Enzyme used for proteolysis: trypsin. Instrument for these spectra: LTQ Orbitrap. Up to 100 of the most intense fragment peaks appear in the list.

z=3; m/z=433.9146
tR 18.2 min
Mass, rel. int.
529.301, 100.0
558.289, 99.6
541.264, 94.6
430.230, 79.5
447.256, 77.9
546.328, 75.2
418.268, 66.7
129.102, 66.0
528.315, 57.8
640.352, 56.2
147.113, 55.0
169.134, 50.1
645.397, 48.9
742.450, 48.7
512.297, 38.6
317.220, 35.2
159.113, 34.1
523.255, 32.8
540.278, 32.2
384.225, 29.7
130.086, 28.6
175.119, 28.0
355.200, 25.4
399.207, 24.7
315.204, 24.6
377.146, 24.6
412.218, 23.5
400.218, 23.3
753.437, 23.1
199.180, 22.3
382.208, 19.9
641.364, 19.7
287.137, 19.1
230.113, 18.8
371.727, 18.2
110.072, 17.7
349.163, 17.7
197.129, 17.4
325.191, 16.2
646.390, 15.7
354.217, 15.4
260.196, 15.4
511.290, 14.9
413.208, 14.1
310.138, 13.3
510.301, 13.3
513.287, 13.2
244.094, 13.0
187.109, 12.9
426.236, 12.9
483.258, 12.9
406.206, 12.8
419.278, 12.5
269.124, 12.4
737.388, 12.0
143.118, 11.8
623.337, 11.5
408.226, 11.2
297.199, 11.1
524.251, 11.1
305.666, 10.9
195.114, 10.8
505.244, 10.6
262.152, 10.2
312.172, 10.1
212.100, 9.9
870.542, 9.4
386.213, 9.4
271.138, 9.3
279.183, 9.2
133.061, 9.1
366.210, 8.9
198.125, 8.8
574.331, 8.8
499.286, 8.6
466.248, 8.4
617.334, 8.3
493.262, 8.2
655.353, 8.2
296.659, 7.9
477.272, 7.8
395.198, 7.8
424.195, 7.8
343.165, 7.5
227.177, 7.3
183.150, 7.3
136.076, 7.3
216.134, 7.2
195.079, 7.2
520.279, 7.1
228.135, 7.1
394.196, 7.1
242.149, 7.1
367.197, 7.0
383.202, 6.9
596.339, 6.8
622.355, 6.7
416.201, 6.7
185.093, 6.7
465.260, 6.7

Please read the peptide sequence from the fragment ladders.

Precursor m/z 433.9146, charge 3+, neutral mass 1298.722 Da.

y series, read from the C-terminus, beginning at water plus a proton (19.018):
y1 147.113: +128.095 = K
y2 260.196: +113.083 = L/I
y3 317.220: +57.024 = G
y4 418.268: +101.048 = T
y5 546.328: +128.060 = Q
y6 645.397: +99.069 = V
y7 742.450: +97.053 = P
Last y ion to whole peptide (MH+): 557.28 = a gap of unknown composition

b series | from N-terminus | start H+ (1.007):
b2 216.134: +215.127 = tentatively K + S, order unknown
b3 315.204: +99.070 = V
b4 430.230: +115.026 = D
b5 558.289: +128.059 = Q
b6 655.353: +97.064 = P

These steps get as far as <gap 215.127>VDQPVQTGLK, leaving the gaps open. Read L as L or I.

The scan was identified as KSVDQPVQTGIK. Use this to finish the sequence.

215.127 = KS (calculated 215.127)
Calculated mass 1298.719 Da; observed 1298.722 Da.

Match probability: 0.99
Annotation: y1 (147.113), y2 (260.196), y3 (317.220), y3++ (159.113), y4 (418.268), y5 (546.328), y6 (645.397), y7 (742.450), y7++ (371.727), y9++ (493.262), b2 (216.134), b3 (315.204), b4 (430.230), b5 (558.289), b6 (655.353), y1-H2O (129.102), y1-NH3 (130.086), y5-H2O (528.315), y5-NH3 (529.301), b2-H2O (198.125), b4-H2O (412.218), b4-NH3 (413.208), b5-H2O (540.278), b5-NH3 (541.264), b5-NH3++ (271.138), b7-NH3 (737.388), b9-H2O++ (483.258), int. PV-CO (169.134), int. SV (187.109), int. PV (197.129), int. VQ (228.135), int. QT (230.113), int. DQ (244.094), int. QTG-H2O (269.124), int. QTG (287.137), int. QPV (325.191), int. VDQ (343.165), int. QTGI (400.218), int. PVQT (426.236), int. PVQTGI (596.339)